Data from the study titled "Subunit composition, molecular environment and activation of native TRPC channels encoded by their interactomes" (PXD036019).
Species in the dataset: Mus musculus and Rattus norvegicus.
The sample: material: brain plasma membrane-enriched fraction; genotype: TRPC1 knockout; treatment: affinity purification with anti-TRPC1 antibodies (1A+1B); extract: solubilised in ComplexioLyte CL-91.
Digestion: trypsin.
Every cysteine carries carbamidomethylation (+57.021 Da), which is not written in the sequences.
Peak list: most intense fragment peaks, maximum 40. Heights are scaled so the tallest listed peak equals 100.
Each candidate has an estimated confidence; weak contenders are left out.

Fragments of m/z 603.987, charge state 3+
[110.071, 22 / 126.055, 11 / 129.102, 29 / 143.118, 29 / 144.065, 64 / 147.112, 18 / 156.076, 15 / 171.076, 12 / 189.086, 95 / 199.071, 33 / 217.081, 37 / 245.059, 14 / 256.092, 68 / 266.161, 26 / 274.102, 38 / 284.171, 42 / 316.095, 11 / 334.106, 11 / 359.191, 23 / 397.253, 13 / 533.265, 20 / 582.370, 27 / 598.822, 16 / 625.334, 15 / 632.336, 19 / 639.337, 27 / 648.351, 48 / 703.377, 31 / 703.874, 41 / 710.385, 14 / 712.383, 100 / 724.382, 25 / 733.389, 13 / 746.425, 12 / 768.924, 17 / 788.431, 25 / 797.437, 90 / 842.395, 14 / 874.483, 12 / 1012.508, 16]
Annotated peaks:
- y1, 147.112
- y2, 284.171
- y3, 397.253
- y5, 582.370
- y10++, 598.822
- y11++, 648.351
- y12++, 712.383
- y13++, 768.924
- y14++, 797.437
- b2, 217.081
- b3, 274.102
- y1-H2O, 129.102
- y2-H2O, 266.161
- y12-H2O++, 703.377
- y12-NH3++, 703.874
- y14-H2O++, 788.431
- b2-H2O, 199.071
- b3-H2O, 256.092
- a2, 189.086
- H immonium, 110.071
Ranked matches: {"DTGIQVDRDLDGKLHK": "99%"}
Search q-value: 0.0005
Taxon: Mus musculus
Order not shown by the fragments: D1-T2, D7-D11, G12-K13